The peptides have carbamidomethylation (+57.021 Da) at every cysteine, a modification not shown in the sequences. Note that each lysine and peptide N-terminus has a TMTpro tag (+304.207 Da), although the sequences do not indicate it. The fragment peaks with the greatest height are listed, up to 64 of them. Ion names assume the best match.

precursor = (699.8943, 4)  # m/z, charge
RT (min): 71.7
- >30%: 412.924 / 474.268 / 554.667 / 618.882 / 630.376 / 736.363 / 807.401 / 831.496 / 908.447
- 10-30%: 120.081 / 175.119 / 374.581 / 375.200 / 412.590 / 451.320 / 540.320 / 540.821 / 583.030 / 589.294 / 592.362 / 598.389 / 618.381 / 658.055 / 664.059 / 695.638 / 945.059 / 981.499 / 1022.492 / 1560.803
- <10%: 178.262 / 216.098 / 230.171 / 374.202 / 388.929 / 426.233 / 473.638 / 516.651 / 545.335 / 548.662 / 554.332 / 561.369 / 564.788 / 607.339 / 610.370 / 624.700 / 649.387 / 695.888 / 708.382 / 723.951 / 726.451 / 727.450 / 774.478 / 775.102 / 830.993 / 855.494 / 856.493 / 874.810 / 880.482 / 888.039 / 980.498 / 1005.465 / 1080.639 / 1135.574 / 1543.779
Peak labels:
* 175.12 = y1 +R
* 375.20 = y3 +AE
* 474.27 = y4 +V
* 589.29 = y5 +D
* 736.36 = y6 +F
* 807.40 = y7 +A
* 908.45 = y8 +T
* 1022.49 = y9 +N
* 1135.57 = y10 +L
* 1560.80 = y14
* 561.37 = b4²⁺
* 374.58 = b4³⁺
* 618.88 = b5²⁺ +D
* 412.92 = b5³⁺
* 723.95 = b7²⁺ +PL
* 774.48 = b8²⁺ +T
* 516.65 = b8³⁺
* 831.50 = b9²⁺ +N
* 554.67 = b9³⁺
* 888.04 = b10²⁺ +L
* 592.36 = b10³⁺
* 945.06 = b11²⁺ +N
* 630.38 = b11³⁺
* 664.06 = b12³⁺ +T
* 775.10 = b15³⁺ +AFD
* 1005.47 = y9-NH3
* 1543.78 = y14-NH3
* 610.37 = b5-NH3²⁺
* 695.64 = precursor-NH3⁴⁺
* 216.10 = internal TN
* 426.23 = internal PLTN
* 120.08 = Imm-F
* 695.89 = precursor-NH3⁴⁺ iso1
Ranking:
1) LRKDDPLTNLNTAFDVAER, probability 0.99
Modifications: only the fixed ones
Precursor mass error: +1.9 ppm
Cleavages seen: 13 of 18
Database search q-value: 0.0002
Source protein: Alpha-actinin-1 (Actn1, Q7TPR4)
Residues: 196-214
Organism: Mus musculus
Precursor neutral mass: 2795.548 Da
Looks chimeric with: GGSTTGSQFLEQFK, 3+, precursor 699.05. Ions: y1 451.32, y2 598.39, b4 607.34, b5 708.38, y3 726.45, y4 855.49, b8 980.50

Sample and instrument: In terms of species, the sample is from Mus musculus. Sample conditions: material: heart. The peptides result from digestion with trypsin. Instrument: Orbitrap Fusion Lumos (fragmentation by HCD).